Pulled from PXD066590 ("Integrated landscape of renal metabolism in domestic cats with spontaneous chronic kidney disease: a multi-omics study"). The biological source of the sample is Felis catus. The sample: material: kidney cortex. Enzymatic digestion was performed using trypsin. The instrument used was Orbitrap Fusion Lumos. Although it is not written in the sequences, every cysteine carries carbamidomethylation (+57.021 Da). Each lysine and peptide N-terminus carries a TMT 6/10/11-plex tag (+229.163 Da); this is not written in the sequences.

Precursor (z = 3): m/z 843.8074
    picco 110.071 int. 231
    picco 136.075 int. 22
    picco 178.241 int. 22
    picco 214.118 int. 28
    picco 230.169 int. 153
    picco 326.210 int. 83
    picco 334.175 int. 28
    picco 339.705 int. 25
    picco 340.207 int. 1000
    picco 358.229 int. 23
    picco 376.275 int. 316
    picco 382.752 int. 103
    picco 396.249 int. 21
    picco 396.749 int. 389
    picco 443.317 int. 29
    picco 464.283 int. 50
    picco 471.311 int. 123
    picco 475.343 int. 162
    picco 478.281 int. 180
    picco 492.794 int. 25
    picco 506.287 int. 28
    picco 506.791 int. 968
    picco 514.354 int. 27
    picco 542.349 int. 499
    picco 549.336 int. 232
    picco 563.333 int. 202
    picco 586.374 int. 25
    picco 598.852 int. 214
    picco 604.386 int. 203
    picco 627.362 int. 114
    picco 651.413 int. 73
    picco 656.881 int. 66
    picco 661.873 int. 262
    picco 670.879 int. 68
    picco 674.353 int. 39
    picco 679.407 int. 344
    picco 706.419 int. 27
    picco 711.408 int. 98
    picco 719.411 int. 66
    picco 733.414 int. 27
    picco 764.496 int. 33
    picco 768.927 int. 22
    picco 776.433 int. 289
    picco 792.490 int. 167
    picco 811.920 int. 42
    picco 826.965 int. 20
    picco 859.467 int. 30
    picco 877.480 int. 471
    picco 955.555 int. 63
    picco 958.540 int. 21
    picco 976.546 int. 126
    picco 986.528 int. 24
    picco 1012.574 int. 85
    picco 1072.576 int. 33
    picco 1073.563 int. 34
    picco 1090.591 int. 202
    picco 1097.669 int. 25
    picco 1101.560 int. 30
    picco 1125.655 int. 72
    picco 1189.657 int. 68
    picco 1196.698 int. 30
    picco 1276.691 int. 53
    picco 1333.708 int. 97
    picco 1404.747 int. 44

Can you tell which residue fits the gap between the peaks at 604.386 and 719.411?
The gap amounts to 115.025; the matching residue is aspartate (D) at residue mass 115.027.

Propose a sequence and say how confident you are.
AGLAHLYGIAGSVNVTGDEVK, probability 0.99

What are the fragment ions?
[(376.275, "y1 +K"), (475.343, "y2 +V"), (604.386, "y3 +E"), (719.411, "y4 +D"), (776.433, "y5 +G"), (877.480, "y6 +T"), (976.546, "y7 +V"), (1090.591, "y8 +N"), (1189.657, "y9 +V"), (1276.691, "y10 +S"), (1333.708, "y11 +G"), (1404.747, "y12 +A"), (358.229, "b2 +AG"), (471.311, "b3 +L"), (542.349, "b4 +A"), (679.407, "b5 +H"), (340.207, "b5++"), (792.490, "b6 +L"), (396.749, "b6++"), (955.555, "b7 +Y"), (478.281, "b7++"), (1012.574, "b8 +G"), (506.791, "b8++"), (1125.655, "b9 +I"), (563.333, "b9++"), (1196.698, "b10 +A"), (598.852, "b10++"), (627.362, "b11++ +G"), (670.879, "b12++ +S"), (826.965, "b15++ +VNV"), (586.374, "y3-H2O"), (859.467, "y6-H2O"), (958.540, "y7-H2O"), (1072.576, "y8-H2O"), (1073.563, "y8-NH3"), (661.873, "b12-H2O++"), (711.408, "b13-H2O++"), (768.927, "b14-NH3++"), (443.317, "a3"), (514.354, "a4"), (651.413, "a5"), (764.496, "a6"), (1097.669, "a9"), (214.118, "VN internal"), (334.175, "LYG internal"), (110.071, "imm. H"), (136.075, "imm. Y"), (230.169, "intact tag")]